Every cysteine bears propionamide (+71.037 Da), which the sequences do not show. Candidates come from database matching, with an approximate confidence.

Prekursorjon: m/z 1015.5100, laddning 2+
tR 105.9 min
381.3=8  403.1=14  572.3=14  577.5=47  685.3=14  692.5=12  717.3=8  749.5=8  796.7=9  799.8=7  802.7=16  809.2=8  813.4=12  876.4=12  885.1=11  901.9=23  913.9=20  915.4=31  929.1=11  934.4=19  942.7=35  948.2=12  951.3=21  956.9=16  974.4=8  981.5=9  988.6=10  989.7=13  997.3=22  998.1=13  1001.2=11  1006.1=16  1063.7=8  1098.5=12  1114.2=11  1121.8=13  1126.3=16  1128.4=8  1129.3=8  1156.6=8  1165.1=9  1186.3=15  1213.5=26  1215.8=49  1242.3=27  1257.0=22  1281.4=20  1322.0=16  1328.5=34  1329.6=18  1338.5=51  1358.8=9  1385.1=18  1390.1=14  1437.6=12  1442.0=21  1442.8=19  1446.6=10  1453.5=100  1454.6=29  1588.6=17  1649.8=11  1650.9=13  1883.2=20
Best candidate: AGGNAAFIDAEHALDPVYAK
Conf.: probable
Not ruled out: none close
Formula: C91H136N24O29
Backbone bonds with an ion: 7 of 19
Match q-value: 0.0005
Source protein: Protein RecA (recA, A0A4P9C4Q8)
Location: 101-120
Fragment matches:
ion	m/z
b7-17 or y10^2+	572.3
y5 or b12^2+	577.5
b8-17	685.3
y8	876.4
b19^2+ or y18-18^2+	942.7
y18^2+	951.3
y11	1213.5
y12	1328.5
y12 M+1	1329.6
b14	1338.5
b15	1453.5
b15 M+1	1454.6
y14	1588.6

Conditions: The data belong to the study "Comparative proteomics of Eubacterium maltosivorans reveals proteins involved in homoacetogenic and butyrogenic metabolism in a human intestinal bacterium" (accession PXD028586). Source organism: Eubacterium maltosivorans. Cells harvested at late exponential phase; in-stage-tip preparation with DTT reduction, acrylamide alkylation, on-tip trypsin digestion on C18 membranes; nanoLC-MS/MS on an LTQ-Orbitrap XL. Experimental condition: material: cells; time: late exponential phase. Protein digestion was performed with trypsin. Acquired with CID fragmentation. Expect fragment mass errors of up to 0.5 m/z.